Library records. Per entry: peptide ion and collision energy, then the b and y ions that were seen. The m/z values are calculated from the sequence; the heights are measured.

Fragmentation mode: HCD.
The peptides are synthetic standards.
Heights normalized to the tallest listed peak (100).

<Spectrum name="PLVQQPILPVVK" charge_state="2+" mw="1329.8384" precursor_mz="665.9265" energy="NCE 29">
<mz_array>147.113 211.144 246.181 310.213 383.265 438.271 442.302 511.324 555.386 560.858 566.330 765.523 776.466 889.551 893.582 1021.640 1085.672 1120.709 1233.793</mz_array>
<intensity_array>14 64 13 32 5 23 50 3 10 3 30 100 9 21 22 38 7 31 4</intensity_array>
<assignment>"y1" "b2" "y2" "b3" "y7 2+" "b4" "y4" "y9 2+" "y5" "y10 2+" "b5" "y7" "b7" "b8" "y8" "y9" "b10" "y10" "y11"</assignment>
</Spectrum>

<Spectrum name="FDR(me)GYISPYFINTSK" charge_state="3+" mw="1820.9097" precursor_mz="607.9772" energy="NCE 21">
<mz_array>355.198 383.698 427.214 449.235 475.740 485.256 528.772 557.272 562.320 630.806 653.304 709.388 766.388 794.893 853.420 872.451 969.504 1056.536 1113.536</mz_array>
<intensity_array>5 5 19 5 17 100 27 9 13 10 4 30 18 1 48 15 40 8 5</intensity_array>
<assignment>"y6 2+" "b6 2+" "b7 2+" "y4" "b8 2+" "y8 2+" "y9 2+" "b9 2+" "y5" "b10 2+" "b5" "y6" "b6" "b13 2+" "b7" "y7" "y8" "y9" "b9"</assignment>
</Spectrum>

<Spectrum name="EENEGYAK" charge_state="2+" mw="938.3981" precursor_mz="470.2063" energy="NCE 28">
<mz_array>147.113 218.150 259.092 341.164 381.213 438.235 567.277 681.320 810.363</mz_array>
<intensity_array>50 60 12 14 18 100 32 76 4</intensity_array>
<assignment>"y1" "y2" "b2" "y6 2+" "y3" "y4" "y5" "y6" "y7"</assignment>
</Spectrum>

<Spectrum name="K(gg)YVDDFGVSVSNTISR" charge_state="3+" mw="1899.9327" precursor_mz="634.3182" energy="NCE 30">
<mz_array>136.074 175.119 262.151 375.235 388.717 406.208 432.233 470.214 476.283 505.277 519.748 563.264 590.326 620.304 677.358 735.331 776.426 863.458 882.399 939.421 962.527 1019.548 1038.489 1125.521</mz_array>
<intensity_array>4 4 8 6 1 3 1 4 8 5 2 5 21 3 100 14 27 72 11 54 3 3 9 5</intensity_array>
<assignment>"immonium Y" "y1" "y2" "y3" "y7 2+" "b2" "y8 2+" "b7 2+" "y4" "b3" "b8 2+" "b9 2+" "y5" "b4" "y6" "b5" "y7" "y8" "b6" "b7" "y9" "y10" "b8" "b9"</assignment>
</Spectrum>

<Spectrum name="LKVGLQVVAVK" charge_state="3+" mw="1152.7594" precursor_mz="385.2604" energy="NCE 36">
<mz_array>147.113 208.647 242.186 246.181 317.218 341.255 398.276 416.287 511.360 515.355 639.419 643.414 738.487 813.519</mz_array>
<intensity_array>100 1 37 66 75 15 21 57 8 25 9 5 3 7</intensity_array>
<assignment>"y1" "y4 2+" "b2" "y2" "y3" "b3" "b4" "y4" "b5" "y5" "b6" "y6" "b7" "y8"</assignment>
</Spectrum>

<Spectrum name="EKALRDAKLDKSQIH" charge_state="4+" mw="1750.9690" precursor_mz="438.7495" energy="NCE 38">
<mz_array>156.077 269.161 306.677 329.182 347.201 364.190 397.219 420.732 475.272 484.251 484.780 498.951 520.298 612.346 713.394 727.373 840.457</mz_array>
<intensity_array>100 18 3 4 1 3 3 4 3 22 1 9 2 7 2 6 2</intensity_array>
<assignment>"y1" "y2" "y5 2+" "b3" "y9 3+" "y6 2+" "y3" "y7 2+" "y12 3+" "y4" "y8 2+" "y13 3+" "y9 2+" "y5" "b6" "y6" "y7"</assignment>
</Spectrum>

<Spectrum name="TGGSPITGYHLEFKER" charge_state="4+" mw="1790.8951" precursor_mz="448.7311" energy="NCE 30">
<mz_array>159.076 175.119 216.098 290.166 303.130 304.162 400.183 411.229 427.219 432.257 479.759 497.265 513.267 561.291 579.325 589.801 640.325 696.867 708.367 745.394 821.452 958.510</mz_array>
<intensity_array>11 9 5 5 10 3 18 4 3 4 29 22 4 9 11 26 100 18 21 13 23 8</intensity_array>
<assignment>"b2" "y1" "b3" "y4 2+" "b4" "y2" "b5" "y6 2+" "y10 3+" "y3" "y7 2+" "y12 3+" "b6" "y8 2+" "y4" "y9 2+" "y10 2+" "y11 2+" "y5" "y12 2+" "y6" "y7"</assignment>
</Spectrum>

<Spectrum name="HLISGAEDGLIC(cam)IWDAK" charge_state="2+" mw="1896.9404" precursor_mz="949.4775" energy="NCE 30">
<mz_array>147.113 218.150 251.150 333.177 364.234 451.266 508.288 519.256 579.325 632.340 708.367 792.371 823.394 824.406 880.416 905.455 993.500 1018.539 1075.560 1106.584 1190.587 1266.615 1319.630 1379.699 1390.667 1447.689 1534.721 1565.778 1647.805 1680.805 1760.889</mz_array>
<intensity_array>3 18 100 17 28 7 2 24 10 9 4 24 13 2 3 13 14 3 23 16 11 10 4 8 6 9 32 3 36 7 3</intensity_array>
<assignment>"y1" "y2" "b2" "y3" "b3" "b4" "b5" "y4" "b6" "y5" "b7" "y6" "b8" "y15 2+" "b9" "y7" "b10" "y8" "y9" "b11" "y10" "b12" "y11" "b13" "y12" "y13" "y14" "b14" "y15" "b15" "y16"</assignment>
</Spectrum>